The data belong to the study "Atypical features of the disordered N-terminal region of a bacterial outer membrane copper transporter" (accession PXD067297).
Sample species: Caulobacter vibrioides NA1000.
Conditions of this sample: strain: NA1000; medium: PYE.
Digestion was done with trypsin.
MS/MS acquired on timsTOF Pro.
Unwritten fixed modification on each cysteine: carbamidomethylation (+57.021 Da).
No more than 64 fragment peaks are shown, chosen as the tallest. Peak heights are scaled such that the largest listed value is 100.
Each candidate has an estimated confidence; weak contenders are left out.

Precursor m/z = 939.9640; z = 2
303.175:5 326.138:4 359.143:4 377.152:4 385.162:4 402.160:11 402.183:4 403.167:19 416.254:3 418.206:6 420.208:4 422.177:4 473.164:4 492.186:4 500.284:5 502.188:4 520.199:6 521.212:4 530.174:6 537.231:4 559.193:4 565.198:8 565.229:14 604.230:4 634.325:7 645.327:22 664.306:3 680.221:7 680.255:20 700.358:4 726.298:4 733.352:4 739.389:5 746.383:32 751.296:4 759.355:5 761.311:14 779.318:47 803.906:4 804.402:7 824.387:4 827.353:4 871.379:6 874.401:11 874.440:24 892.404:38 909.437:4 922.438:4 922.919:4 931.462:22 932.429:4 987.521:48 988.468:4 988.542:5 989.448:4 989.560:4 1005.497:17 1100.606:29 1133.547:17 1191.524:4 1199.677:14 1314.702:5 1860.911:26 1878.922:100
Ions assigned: [(303.175, "y2"), (402.160, "b4"), (418.206, "y3"), (537.231, "a5"), (565.229, "b5"), (645.327, "y5"), (680.255, "b6"), (739.389, "y12++"), (746.383, "y6"), (761.311, "b7-H2O"), (779.318, "b7"), (803.906, "y13++"), (804.402, "y13++ M+1"), (874.401, "b8-H2O"), (874.440, "y7"), (892.404, "b8"), (931.462, "prec-NH3++"), (987.521, "y8"), (988.468, "b9-NH3"), (1005.497, "b9"), (1100.606, "y9"), (1133.547, "b10"), (1199.677, "y10"), (1314.702, "y11"), (1878.922, "prec")]
Proposed sequence: SGQEYDVILQTNLDQR, very high, 99%
Formula: C79H127N23O30
Calculated mass: 1877.9119 Da
Explained intensity: 72%
Bond coverage: 11 of 15
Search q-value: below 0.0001
Source protein: Cation/multidrug efflux pump, AcrB family (acrB3, A0A0H3C7I8)
Location: 752-767
Neutral mass: 1877.913 Da
Residues the ladder does not order: S1-Q3, N12-L13, Q15-R16